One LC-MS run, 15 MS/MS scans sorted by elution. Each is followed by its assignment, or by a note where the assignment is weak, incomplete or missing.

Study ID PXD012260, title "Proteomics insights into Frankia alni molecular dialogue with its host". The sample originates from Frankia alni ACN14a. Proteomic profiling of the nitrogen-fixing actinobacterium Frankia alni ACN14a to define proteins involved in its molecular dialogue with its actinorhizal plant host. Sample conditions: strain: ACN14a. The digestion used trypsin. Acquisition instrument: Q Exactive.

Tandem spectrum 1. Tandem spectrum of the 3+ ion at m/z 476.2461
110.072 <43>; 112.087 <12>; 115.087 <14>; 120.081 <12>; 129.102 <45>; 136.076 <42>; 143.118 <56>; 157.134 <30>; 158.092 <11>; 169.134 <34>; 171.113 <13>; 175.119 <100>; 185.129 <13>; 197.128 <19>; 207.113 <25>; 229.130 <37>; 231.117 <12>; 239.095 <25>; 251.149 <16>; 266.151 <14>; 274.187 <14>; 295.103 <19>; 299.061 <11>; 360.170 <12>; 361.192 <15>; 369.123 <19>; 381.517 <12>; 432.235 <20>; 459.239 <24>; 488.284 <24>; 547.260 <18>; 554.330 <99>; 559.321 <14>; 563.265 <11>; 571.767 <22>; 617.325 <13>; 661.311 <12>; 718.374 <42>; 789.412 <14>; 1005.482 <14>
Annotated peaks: 110.07 [imm H]; 112.09 [imm R-NH3]; 143.12 [a2]; 158.09 [y1-NH3]; 171.11 [b2]; 175.12 [y1]; 361.19 [y2]; 381.52 [y9^3+]; 432.24 [y3]; 547.26 [y4]; 563.27 [y9-NH3^2+]; 571.77 [y9^2+]; 661.31 [y5]; 789.41 [y6]; 1005.48 [y8]
Top candidate: GILHSEKNDAWR picked at isotope +1 (0.99)
PTMs: none
Calculated mass: 1424.7161 Da
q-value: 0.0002
Species: Frankia alni

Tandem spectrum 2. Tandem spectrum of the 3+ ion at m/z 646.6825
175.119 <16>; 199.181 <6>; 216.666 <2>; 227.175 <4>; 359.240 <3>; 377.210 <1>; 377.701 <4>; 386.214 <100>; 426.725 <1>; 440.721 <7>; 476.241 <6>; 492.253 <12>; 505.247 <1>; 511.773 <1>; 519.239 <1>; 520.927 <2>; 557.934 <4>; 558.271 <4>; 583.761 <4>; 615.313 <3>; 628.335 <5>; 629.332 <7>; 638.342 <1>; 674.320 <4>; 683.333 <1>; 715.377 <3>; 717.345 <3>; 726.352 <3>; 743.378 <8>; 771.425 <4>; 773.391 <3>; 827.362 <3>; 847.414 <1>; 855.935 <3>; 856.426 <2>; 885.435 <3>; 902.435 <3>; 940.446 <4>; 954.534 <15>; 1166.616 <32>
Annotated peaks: 175.12 [y1]; 199.18 [a2]; 227.18 [b2]; 377.21 [y7-H2O^2+]; 377.70 [y7-NH3^2+]; 386.21 [y7^2+]; 492.25 [y9^2+]; 726.35 [y13-H2O^2+]; 771.43 [y7]; 847.41 [y16-NH3^2+]; 855.94 [y16^2+]; 954.53 [b9]; 1166.62 [b11]
Top candidate: ILLGAQSRDPDPGSAQRR picked at isotope +1 (0.60)

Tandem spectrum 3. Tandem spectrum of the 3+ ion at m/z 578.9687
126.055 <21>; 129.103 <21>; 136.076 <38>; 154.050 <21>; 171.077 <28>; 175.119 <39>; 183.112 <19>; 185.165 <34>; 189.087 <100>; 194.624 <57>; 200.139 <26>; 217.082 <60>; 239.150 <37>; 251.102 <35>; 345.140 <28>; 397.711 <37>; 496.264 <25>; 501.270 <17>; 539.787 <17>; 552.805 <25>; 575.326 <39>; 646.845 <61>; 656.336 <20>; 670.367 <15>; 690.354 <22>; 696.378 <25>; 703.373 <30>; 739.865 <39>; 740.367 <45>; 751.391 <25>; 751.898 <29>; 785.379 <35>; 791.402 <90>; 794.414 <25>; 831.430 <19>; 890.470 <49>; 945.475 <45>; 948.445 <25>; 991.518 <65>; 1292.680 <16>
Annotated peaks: 136.08 [imm Y]; 175.12 [y1]; 194.62 [y3^2+]; 239.15 [b2-NH3]; 539.79 [y9^2+]; 656.34 [b6]; 670.37 [y6-NH3]; 739.87 [y13^2+]; 740.37 [y13^2+ iso1]; 785.38 [b7]; 948.45 [b8]
Top candidate: VRPSTDEYVLADGRR picked at isotope +1 (0.90)
PTMs: none
Calculated mass: 1732.8856 Da
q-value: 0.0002
Species: Frankia alni

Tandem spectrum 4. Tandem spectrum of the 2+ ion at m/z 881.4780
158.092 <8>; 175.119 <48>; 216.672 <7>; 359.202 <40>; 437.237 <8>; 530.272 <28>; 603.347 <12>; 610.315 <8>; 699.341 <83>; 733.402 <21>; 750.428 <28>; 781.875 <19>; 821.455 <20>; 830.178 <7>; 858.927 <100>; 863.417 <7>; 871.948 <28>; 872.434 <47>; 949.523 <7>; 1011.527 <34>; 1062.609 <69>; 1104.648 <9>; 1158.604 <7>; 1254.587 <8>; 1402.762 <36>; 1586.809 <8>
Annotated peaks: 158.09 [y1-NH3]; 175.12 [y1]; 359.20 [b3]; 699.34 [b7]; 733.40 [y8-NH3]; 750.43 [y8]; 821.46 [y9]; 949.52 [y11]; 1011.53 [b11]; 1062.61 [y12]; 1402.76 [y16]; 1586.81 [b18]
Top candidate: TTRPAGDLGAAPPPAAAAR picked at isotope +1 (0.90)
PTMs: none
Calculated mass: 1759.9329 Da
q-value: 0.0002
Species: Frankia alni

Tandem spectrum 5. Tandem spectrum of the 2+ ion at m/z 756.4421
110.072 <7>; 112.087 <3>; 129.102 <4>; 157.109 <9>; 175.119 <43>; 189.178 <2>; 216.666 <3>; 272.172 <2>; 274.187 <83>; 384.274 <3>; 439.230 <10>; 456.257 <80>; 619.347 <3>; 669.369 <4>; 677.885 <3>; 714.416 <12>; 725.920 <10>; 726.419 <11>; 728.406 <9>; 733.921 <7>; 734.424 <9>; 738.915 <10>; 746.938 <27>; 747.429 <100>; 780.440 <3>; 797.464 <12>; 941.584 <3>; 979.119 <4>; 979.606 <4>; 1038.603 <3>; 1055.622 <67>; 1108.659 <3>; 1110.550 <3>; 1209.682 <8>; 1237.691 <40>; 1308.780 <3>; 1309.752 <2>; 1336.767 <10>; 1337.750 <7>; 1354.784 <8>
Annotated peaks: 112.09 [imm R-NH3]; 157.11 [y1-H2O]; 175.12 [y1]; 274.19 [y2]; 439.23 [b4-NH3]; 456.26 [b4]; 619.35 [b11^2+]; 669.37 [b6]; 677.89 [y12^2+]; 714.42 [y6]; 746.94 [parent-H2O^2+]; 747.43 [parent-NH3^2+]; 780.44 [b7-NH3]; 797.46 [b7]; 941.58 [y8]; 1038.60 [y9-NH3]; 1055.62 [y9]; 1108.66 [b10]; 1237.69 [b11]; 1336.77 [b12]; 1337.75 [y12-NH3]; 1354.78 [y12]
Top candidate: RALDNVKPTLEVR picked at isotope +1 (0.99)
PTMs: none
Calculated mass: 1509.8627 Da
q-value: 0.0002
Species: Frankia alni

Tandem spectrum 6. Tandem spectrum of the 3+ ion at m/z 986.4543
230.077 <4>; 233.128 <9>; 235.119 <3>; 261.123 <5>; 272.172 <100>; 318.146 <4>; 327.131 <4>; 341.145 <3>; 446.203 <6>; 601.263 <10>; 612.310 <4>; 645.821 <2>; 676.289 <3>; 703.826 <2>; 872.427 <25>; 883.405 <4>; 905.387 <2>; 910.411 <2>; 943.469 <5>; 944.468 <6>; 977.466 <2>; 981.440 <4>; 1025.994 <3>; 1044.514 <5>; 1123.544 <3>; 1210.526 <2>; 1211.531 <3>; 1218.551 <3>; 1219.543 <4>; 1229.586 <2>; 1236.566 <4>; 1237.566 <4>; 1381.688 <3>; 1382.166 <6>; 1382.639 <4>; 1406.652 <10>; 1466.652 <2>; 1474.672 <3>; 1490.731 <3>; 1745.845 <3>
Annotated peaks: 230.08 [b2]; 233.13 [int. PY-CO]; 235.12 [int. PH]; 261.12 [int. PY]; 272.17 [y2]; 318.15 [int. PYG]; 327.13 [b3]; 341.15 [int. GPAD]; 446.20 [int. PYGQ]; 601.26 [int. PYGPAD]; 612.31 [y6]; 872.43 [y8]; 943.47 [y9]; 944.47 [y9 iso1]; 1044.51 [y10]; 1210.53 [b11]; 1211.53 [b11 iso1]; 1229.59 [y12]
Top candidate: NDPYGQTEPHAPASPYGQTAPYGPADPR picked at isotope +3 (0.90)
PTMs: none
Calculated mass: 2953.3267 Da
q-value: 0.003
Species: Frankia alni

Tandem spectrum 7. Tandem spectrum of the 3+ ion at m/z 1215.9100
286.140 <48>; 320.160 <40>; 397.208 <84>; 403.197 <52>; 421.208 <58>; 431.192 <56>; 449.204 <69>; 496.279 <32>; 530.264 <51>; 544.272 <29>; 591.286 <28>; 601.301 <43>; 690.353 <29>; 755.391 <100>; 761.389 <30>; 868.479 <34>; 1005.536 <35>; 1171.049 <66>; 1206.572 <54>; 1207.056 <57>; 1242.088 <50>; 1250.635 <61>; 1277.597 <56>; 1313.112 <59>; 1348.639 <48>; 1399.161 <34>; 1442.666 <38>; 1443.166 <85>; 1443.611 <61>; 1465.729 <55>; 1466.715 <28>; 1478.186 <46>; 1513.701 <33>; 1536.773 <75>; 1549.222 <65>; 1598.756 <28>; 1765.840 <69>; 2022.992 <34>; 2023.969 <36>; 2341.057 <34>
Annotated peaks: 286.14 [b3]; 320.16 [int. VGY]; 397.21 [y3]; 421.21 [a4]; 431.19 [b4-H2O]; 449.20 [b4]; 496.28 [y4]; 530.26 [b5-H2O]; 601.30 [b6-H2O]; 690.35 [b7]; 755.39 [y7]; 761.39 [b8]; 868.48 [y8]; 1005.54 [y9]; 1171.05 [y23^2+]; 1206.57 [y24^2+]; 1242.09 [y25^2+]; 1250.64 [y12]; 1277.60 [y26^2+]; 1313.11 [y27^2+]; 1348.64 [y28^2+]; 1399.16 [y29^2+]; 1442.67 [y30^2+]; 1443.17 [y30^2+ iso1]; 1465.73 [y14]; 1478.19 [y31^2+]; 1513.70 [y32^2+]; 1536.77 [y15]; 1549.22 [y33^2+]; 1598.76 [y34^2+]; 1765.84 [y17]; 2022.99 [y20]; 2341.06 [y23]
Top candidate: EVGYVAAASTAAAAAGC(+57.02)TGTVNDASQGSTHISTAVSYK picked at isotope +1 (0.99)
PTMs: carbamidomethylation on C17
Calculated mass: 3643.7060 Da
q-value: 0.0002
Species: Frankia alni

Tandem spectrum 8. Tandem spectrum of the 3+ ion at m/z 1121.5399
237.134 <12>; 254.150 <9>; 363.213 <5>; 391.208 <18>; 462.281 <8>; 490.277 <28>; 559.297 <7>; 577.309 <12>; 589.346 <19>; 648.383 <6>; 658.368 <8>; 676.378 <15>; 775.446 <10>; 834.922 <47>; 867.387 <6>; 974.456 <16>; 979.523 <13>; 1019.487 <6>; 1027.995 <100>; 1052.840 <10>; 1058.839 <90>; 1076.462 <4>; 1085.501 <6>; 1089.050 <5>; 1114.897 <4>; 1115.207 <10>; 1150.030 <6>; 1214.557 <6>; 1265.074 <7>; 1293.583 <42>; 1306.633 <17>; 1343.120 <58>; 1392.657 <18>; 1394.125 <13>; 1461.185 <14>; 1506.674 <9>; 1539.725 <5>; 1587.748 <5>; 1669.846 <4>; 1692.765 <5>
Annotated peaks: 237.13 [int. VH]; 254.15 [int. VPG]; 391.21 [int. ARY]; 490.28 [int. PGVHV]; 559.30 [b6-H2O]; 577.31 [b6]; 589.35 [int. PGVHVV]; 648.38 [a7]; 658.37 [b7-H2O]; 676.38 [b7]; 775.45 [b8]; 834.92 [y15^2+]; 974.46 [b20^2+]; 979.52 [y9]; 1019.49 [y19-NH3^2+]; 1028.00 [y19^2+]; 1058.84 [y30^3+]; 1085.50 [y20^2+]; 1115.21 [parent-NH3^3+]; 1150.03 [y21^2+]; 1214.56 [y22^2+]; 1265.07 [y23^2+]; 1293.58 [y24^2+]; 1306.63 [b13]; 1343.12 [y25^2+]; 1392.66 [y26^2+]; 1461.19 [y27^2+]; 1587.75 [y30^2+]; 1692.77 [b17]
Top candidate: SVPGVHVVGTEEDPSSDSPARYDLVMSATTTR picked at isotope +2 (0.90)
PTMs: none
Calculated mass: 3359.5940 Da
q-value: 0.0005
Species: Frankia alni

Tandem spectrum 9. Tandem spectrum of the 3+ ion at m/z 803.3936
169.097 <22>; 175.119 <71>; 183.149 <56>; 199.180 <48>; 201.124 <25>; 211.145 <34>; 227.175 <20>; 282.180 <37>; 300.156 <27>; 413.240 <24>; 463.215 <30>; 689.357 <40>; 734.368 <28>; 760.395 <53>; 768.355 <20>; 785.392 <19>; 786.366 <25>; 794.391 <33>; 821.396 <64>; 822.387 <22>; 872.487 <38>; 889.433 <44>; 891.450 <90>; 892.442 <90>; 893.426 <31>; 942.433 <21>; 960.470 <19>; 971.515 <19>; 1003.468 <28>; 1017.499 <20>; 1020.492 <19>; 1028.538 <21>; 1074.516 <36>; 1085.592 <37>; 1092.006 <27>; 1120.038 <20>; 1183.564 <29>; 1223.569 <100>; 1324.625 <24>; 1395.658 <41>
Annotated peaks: 169.10 [b2]; 175.12 [y1]; 689.36 [y6]; 760.40 [y7]; 889.43 [y8]; 960.47 [y9]; 1017.50 [y10]; 1074.52 [y11]; 1120.04 [y21^2+]
Top candidate: APGDLDRVFFTNGGAEATENAVR picked at isotope +1 (0.85)
PTMs: none
Calculated mass: 2406.1564 Da
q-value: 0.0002
Species: Frankia alni

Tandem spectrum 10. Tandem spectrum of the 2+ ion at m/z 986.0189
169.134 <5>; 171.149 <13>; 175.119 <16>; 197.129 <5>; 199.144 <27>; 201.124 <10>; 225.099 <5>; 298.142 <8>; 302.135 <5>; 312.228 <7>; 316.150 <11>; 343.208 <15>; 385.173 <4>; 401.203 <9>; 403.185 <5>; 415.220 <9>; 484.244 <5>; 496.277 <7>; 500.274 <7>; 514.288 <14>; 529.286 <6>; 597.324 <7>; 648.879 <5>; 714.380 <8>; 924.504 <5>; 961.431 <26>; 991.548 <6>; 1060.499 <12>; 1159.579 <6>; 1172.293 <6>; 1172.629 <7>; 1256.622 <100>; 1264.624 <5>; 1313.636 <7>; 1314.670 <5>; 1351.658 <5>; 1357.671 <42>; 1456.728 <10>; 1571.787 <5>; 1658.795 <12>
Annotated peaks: 169.13 [int. PV-CO]; 171.15 [a2]; 175.12 [y1]; 197.13 [int. PV]; 199.14 [b2]; 201.12 [int. IS]; 298.14 [int. ISD-H2O]; 302.14 [int. SDV]; 312.23 [b3]; 316.15 [int. ISD]; 343.21 [y3]; 403.19 [int. SDVT]; 415.22 [int. VISD]; 496.28 [b5-H2O]; 514.29 [b5]; 529.29 [y4]; 961.43 [y8]; 1060.50 [y9]; 1159.58 [y10]; 1256.62 [y11]; 1357.67 [y12]; 1456.73 [y13]; 1658.80 [y15]
Top candidate: VVISDVTPVVSC(+57.02)GQWPAR picked at isotope +1 (0.99)
PTMs: carbamidomethylation on C12
Calculated mass: 1969.0091 Da
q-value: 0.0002
Species: Frankia alni

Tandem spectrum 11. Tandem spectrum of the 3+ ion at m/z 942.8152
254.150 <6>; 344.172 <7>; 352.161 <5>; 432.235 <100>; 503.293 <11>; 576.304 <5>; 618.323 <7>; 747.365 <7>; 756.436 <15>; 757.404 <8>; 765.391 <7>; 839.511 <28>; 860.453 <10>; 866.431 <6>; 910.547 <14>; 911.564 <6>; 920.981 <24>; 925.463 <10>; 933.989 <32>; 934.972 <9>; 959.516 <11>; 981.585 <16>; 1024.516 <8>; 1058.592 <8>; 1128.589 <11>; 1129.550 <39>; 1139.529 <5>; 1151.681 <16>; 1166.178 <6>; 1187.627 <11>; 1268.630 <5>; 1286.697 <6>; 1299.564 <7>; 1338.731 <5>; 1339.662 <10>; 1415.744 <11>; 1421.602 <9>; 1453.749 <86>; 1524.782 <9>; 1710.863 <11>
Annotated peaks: 839.51 [y8]; 910.55 [y9]; 933.99 [y19-H2O^2+]; 981.59 [y10]; 1151.68 [y12]; 1421.60 [b12]
Top candidate: LVHDM(+15.99)IDTMYDAPGVGLAAPQIGVGLR picked at isotope +1 (0.30); alternatively LVHDMIDTM(+15.99)YDAPGVGLAAPQIGVGLR picked at isotope +1 (0.30)
Too few site-determining ions to place the modification firmly.

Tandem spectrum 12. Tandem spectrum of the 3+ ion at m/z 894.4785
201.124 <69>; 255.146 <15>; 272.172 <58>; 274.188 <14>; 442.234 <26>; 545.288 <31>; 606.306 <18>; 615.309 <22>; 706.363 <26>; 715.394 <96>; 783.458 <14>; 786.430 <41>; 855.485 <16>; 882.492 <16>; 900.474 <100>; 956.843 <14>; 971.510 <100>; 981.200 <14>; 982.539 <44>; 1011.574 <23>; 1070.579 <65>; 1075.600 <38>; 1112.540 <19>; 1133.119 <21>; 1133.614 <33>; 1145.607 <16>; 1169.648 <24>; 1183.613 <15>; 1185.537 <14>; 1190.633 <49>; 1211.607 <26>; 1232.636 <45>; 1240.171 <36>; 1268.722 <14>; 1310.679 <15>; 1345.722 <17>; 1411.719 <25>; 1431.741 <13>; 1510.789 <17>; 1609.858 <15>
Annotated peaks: 201.12 [b2]; 255.15 [y2-NH3]; 272.17 [y2]; 545.29 [y4]; 706.36 [b14^2+]; 715.39 [y6]; 786.43 [y7]; 855.49 [y16^2+]; 900.47 [y8]; 971.51 [y9]; 1011.57 [y19^2+]; 1070.58 [y10]; 1075.60 [y21^2+]; 1133.12 [y22^2+]; 1133.61 [y22^2+ iso1]; 1169.65 [y11]; 1183.61 [b12]; 1190.63 [y23^2+]; 1240.17 [y24^2+]; 1268.72 [y12]; 1411.72 [b14]; 1510.79 [b15]; 1609.86 [b16]
Top candidate: SIVDDGAAQLGRLDVVVANAGIC(+57.02)IPR picked at isotope +2 (0.99)
PTMs: carbamidomethylation on C23
Calculated mass: 2678.4174 Da
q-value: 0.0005
Species: Frankia alni

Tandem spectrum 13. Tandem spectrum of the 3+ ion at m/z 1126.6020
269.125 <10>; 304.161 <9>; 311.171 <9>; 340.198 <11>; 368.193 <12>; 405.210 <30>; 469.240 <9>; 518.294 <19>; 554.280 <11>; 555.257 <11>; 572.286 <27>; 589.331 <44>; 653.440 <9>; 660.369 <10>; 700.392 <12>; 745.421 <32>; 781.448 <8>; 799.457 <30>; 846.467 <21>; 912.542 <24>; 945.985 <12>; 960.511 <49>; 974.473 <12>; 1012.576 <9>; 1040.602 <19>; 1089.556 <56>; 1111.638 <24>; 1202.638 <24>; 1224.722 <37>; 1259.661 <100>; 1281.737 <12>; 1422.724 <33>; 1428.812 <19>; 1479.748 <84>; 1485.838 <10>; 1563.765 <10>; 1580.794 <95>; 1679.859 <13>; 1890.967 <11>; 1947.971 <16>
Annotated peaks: 269.13 [int. GPN]; 304.16 [y2]; 311.17 [int. PNV]; 368.19 [int. GPNV]; 405.21 [y3]; 469.24 [int. PNVTG]; 518.29 [y4]; 554.28 [b5-H2O]; 589.33 [y5]; 700.39 [b6]; 745.42 [y7]; 781.45 [b7-H2O]; 799.46 [b7]; 846.47 [y8]; 912.54 [b8]; 945.99 [y18^2+]; 960.51 [y9]; 1040.60 [b9]; 1089.56 [y10]; 1111.64 [b10]; 1202.64 [y11]; 1224.72 [b11]; 1259.66 [y12]; 1281.74 [b12]; 1422.72 [y13]; 1428.81 [b13]; 1479.75 [y14]; 1485.84 [b14]; 1563.77 [y15-NH3]; 1580.79 [y15]; 1679.86 [y16]; 1890.97 [y18]; 1947.97 [y19]
Top candidate: VLETEKVLQAIGFGPNVTGYGLENTGVALTER picked at isotope +2 (0.99)
PTMs: none
Calculated mass: 3374.7722 Da
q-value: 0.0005
Species: Frankia alni

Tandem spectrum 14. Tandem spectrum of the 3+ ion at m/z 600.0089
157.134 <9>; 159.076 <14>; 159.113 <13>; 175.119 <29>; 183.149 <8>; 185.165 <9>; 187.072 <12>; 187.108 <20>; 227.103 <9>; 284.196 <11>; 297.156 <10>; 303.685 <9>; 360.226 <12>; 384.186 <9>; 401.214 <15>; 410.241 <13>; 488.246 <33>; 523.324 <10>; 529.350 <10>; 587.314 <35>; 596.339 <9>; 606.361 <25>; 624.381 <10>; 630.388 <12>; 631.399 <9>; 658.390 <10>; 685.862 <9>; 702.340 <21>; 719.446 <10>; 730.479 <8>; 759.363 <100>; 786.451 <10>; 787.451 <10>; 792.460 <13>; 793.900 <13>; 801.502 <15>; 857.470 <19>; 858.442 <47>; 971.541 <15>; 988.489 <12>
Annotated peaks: 159.08 [a2]; 175.12 [y1]; 187.07 [b2]; 529.35 [y4]; 658.39 [y5]; 786.45 [y6]; 787.45 [y6 iso1]
Top candidate: DAAGNLVLAIAQEQLIR picked at isotope +3 (0.85); alternatively DAAGN(+0.98)LVLAIAQEQLIR picked at isotope +2 (0.05)
Either deamidation, or the instrument picked a heavier isotope.
PTMs: none
Calculated mass: 1793.9999 Da
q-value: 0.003
Species: Frankia alni

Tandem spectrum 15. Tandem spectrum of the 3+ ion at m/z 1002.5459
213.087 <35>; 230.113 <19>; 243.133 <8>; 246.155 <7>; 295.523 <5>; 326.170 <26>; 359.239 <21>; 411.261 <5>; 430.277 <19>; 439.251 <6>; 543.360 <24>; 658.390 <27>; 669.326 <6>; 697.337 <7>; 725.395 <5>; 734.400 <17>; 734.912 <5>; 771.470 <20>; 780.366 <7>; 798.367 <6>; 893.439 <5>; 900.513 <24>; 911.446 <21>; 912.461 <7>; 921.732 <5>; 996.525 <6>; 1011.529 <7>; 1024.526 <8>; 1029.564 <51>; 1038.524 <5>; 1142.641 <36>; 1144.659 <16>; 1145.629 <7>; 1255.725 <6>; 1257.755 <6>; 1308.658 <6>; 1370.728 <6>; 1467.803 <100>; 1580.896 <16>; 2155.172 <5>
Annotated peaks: 213.09 [int. PD]; 230.11 [b3]; 243.13 [int. LE]; 246.16 [y2]; 326.17 [int. LPD]; 359.24 [y3]; 430.28 [y4]; 439.25 [int. EVLP]; 543.36 [y5]; 658.39 [y6]; 669.33 [b6]; 697.34 [int. PDLLEE]; 725.40 [y13-H2O^2+]; 734.40 [y13^2+]; 771.47 [y7]; 798.37 [b7]; 893.44 [b8-H2O]; 900.51 [y8]; 911.45 [b8]; 996.53 [parent-NH3^3+]; 1024.53 [b9]; 1029.56 [y9]; 1142.64 [y10]; 1255.73 [y11]; 1467.80 [y13]; 1580.90 [y14]
Top candidate: SAAYYLELIATEVLPDLLEELDLALAR picked at isotope +1 (0.99)
PTMs: none
Calculated mass: 3003.6056 Da
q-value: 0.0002
Species: Frankia alni